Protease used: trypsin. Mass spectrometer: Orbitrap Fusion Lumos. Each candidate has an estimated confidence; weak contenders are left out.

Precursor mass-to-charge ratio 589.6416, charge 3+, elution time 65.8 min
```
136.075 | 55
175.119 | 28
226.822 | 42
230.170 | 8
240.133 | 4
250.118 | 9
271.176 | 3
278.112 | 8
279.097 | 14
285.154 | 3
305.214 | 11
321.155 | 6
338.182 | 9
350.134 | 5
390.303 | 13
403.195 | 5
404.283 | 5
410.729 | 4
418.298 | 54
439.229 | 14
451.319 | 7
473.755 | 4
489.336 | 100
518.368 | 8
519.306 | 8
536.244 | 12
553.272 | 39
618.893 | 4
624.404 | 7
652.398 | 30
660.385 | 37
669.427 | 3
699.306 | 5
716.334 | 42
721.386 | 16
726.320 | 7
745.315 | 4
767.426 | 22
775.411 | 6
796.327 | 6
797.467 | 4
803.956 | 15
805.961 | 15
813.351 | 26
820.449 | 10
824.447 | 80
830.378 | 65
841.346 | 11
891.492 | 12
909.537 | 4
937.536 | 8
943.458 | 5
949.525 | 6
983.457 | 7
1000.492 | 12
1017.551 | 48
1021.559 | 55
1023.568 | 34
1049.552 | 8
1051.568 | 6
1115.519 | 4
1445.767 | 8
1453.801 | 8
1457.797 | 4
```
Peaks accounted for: y1 +R (175.119) | y2 +Y (338.182) | y3 +T (439.229) | y4 +N (553.272) | y5 +Y (716.334) | y6 +N (830.378) | y7 +L (943.458) | y8 +G (1000.492) | y9 +D (1115.519) | b1 +[+304.2071]-L (418.298) | b2 +A (489.336) | b3 +Y (652.398) | b4 +D (767.426) | b5 +G (824.447) | b6 +L (937.536) | b7 +N (1051.568) | y2-NH3 (321.155) | y4-NH3 (536.244) | y5-NH3 (699.306) | y6-NH3 (813.351) | y8-NH3 (983.457) | a1 (390.303) | a3 (624.404) | a6 (909.537) | int. NY-CO (250.118) | int. NY (278.112) | int. YD (279.097) | int. GLN (285.154) | int. AYD (350.134) | Y immonium (136.075) | whole tag (305.214)
Potential peptides:
1. [+304.2071]-LAYDGLNYNTYR: 99%
Monoisotopic mass: 1765.8960 Da
Precursor error: +3.9 ppm
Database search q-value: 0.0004
Neutral mass: 1765.903 Da
Likely also present: [+304.2071]-VDAMVALR/2 at m/z 589.85, with b2 (519.306) | y6 (660.385) | b4 (721.386) | y7 (775.411) | b5 (820.449) | b6 (891.492)